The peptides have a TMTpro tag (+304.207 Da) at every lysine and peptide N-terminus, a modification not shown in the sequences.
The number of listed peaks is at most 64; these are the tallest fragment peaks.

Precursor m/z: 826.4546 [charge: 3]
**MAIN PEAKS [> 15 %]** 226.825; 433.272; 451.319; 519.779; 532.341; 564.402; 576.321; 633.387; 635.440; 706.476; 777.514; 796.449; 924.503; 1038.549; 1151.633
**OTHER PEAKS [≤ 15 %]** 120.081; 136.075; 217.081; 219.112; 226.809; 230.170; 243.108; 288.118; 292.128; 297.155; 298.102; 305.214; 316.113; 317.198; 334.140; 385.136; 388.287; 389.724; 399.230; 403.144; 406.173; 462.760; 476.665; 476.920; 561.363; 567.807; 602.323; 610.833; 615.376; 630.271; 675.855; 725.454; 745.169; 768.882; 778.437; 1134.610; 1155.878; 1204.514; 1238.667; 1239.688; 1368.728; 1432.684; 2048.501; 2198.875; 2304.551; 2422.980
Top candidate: QVTYQNLSEADFAAALK, 99%
Modifications: only the fixed ones; Formula: C99[13C]14H179N23[15N]4O34; Theoretical neutral mass: 2476.3459 Da; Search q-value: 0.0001; Residues the ladder does not order: E9-F12
Fragment matches:
120.081 → imm(F)
136.075 → imm(Y)
217.081 → int. SE
219.112 → int. FA
243.108 → int. QN
288.118 → int. SEA
292.128 → int. YQ
298.102 → int. EAD-H2O
305.214 → whole tag
316.113 → int. EAD
334.140 → int. ADF
403.144 → int. SEAD
406.173 → int. YQN
433.272 → b1
451.319 → y1
532.341 → b2
564.402 → y2
615.376 → b3-H2O
633.387 → b3
635.440 → y3
706.476 → y4
777.514 → y5
778.437 → b4-H2O
796.449 → b4
924.503 → b5
1038.549 → b6
1134.610 → b7-NH3
1151.633 → b7
1238.667 → b8
1239.688 → y9

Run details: Proteolysis was carried out with trypsin. Analysis was carried out on Orbitrap Fusion Lumos.